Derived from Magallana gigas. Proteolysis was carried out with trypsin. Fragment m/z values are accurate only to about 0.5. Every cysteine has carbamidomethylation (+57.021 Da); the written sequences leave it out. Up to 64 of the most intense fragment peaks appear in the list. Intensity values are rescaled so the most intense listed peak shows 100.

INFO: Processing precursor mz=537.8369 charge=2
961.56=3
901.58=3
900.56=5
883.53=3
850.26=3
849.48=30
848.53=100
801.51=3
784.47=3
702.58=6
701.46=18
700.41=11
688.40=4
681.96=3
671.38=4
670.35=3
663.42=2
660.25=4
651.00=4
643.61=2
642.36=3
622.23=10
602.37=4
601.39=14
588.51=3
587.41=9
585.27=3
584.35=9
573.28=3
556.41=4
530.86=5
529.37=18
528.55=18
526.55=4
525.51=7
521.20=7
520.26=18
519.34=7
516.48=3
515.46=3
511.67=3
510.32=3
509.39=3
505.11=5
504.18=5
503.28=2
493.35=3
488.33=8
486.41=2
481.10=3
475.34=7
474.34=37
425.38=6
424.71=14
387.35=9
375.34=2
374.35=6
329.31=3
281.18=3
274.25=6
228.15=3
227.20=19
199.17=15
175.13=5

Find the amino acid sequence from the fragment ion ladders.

Precursor m/z 537.8369 at 2+ works out to 1073.659 Da neutral mass.

y ladder as read from the C-terminus, with water plus a proton (19.018) as the base:
y1 175.13: +156.11 = R
y2 274.25: +99.12 = V
y3 387.35: +113.10 = L/I
y4 474.34: +86.99 = S
y5 587.41: +113.07 = L/I
y6 701.46: +114.05 = N
y7 848.53: +147.07 = F
y8 961.56: +113.03 = L/I
Gap from the last y ion to MH+: 113.11 = L/I

Reading the b ions from the N-terminus, with a proton (1.007) as the start:
b2 227.20: +226.19 = possibly E + P, or L/I + L/I
b3 374.35: +147.15 = F
b4 488.33: +113.98 = N
b5 601.39: +113.06 = L/I
b6 688.40: +87.01 = S
b7 801.51: +113.11 = L/I
b8 900.56: +99.05 = V
Taking water and the last b ion from MH+ leaves 156.10 = R

It matches ILFNLSLVR, which is 1073.660 Da by calculation. The ladders do not distinguish L from I.

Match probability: 99%
Matched peaks: y1 = 175.13 | a2 = 199.17 | b2 = 227.20 | y2 = 274.25 | b3 = 374.35 | y3 = 387.35 | y7(2+) = 424.71 | y4 = 474.34 | y4 iso1 = 475.34 | b4 = 488.33 | b5-17 = 584.35 | b5-17 iso1 = 585.27 | y5 = 587.41 | y5 iso1 = 588.51 | b5 = 601.39 | b5 iso1 = 602.37 | b6-18 = 670.35 | b6-17 = 671.38 | b6 = 688.40 | y6 = 701.46 | y6 iso1 = 702.58 | b7-17 = 784.47 | b7 = 801.51 | y7 = 848.53 | y7 iso1 = 849.48 | b8-17 = 883.53 | b8 = 900.56 | b8 iso1 = 901.58 | y8 = 961.56